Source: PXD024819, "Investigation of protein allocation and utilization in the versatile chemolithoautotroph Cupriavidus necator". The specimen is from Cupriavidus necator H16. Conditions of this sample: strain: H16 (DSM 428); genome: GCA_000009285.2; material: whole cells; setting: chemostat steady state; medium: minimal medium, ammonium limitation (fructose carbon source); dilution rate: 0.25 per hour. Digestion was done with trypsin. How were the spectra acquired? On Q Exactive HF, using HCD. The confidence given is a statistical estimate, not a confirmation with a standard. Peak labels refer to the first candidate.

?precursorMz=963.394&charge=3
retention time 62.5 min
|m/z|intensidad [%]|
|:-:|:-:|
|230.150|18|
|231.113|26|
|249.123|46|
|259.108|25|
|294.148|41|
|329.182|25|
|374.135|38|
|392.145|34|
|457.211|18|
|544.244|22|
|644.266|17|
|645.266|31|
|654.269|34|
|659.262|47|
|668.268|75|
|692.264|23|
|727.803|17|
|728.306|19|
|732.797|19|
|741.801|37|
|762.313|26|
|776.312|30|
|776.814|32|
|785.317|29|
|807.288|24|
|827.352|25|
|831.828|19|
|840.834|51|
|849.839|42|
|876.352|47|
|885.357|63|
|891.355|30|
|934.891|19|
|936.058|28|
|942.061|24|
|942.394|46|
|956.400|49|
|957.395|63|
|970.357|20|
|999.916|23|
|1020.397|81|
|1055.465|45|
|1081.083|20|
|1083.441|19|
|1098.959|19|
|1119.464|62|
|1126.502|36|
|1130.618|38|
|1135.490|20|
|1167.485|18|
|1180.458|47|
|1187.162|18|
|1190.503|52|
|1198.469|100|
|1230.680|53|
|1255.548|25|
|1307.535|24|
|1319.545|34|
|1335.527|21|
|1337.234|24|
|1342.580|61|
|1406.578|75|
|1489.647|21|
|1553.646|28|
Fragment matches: 294.148 y2, 457.211 y3, 544.244 y4, 762.313 y5, 891.355 y6, 1020.397 y7, 1119.464 y8, 1190.503 y9, 1319.545 y10, 1406.578 y11, 1553.646 y12, 1098.959 y17^2, 1167.485 y18^2, 392.145 b3, 692.264 b5, 807.288 b6, 970.357 b7, 1083.441 b8, 1198.469 b9, 1335.527 b10, 668.268 b10^2, 741.801 b11^2, 785.317 b12^2, 849.839 b13^2, 885.357 b14^2, 934.891 b15^2, 230.150 y2-CH4SO, 827.352 y6-CH4SO, 956.400 y7-CH4SO, 1055.465 y8-CH4SO, 1126.502 y9-CH4SO, 1255.548 y10-CH4SO, 1342.580 y11-CH4SO, 1489.647 y12-CH4SO, 1135.490 y18-CH4SO^2, 259.108 b2-H2O, 374.135 b3-H2O, 1180.458 b9-H2O, 659.262 b10-H2O^2, 732.797 b11-H2O^2, 776.312 b12-H2O^2, 840.834 b13-H2O^2, 876.352 b14-H2O^2, 249.123 a2, 1307.535 a10, 942.061 precursor-CH4SO^3, 957.395 precursor-H2O^3, 776.814 b12-H2O^2 iso1, 942.394 precursor-CH4SO^3 iso1
Likeliest peptide: EFDYHDYLDHFSEAVEEW(diox)SYM(ox)K
ID confidence: 90%
Monoisotopic mass: 2887.1596 Da | Share of listed intensity explained: 82% | Cleavages seen: 18 of 21 | Species: Cupriavidus necator | Precursor neutral mass: 2887.160 Da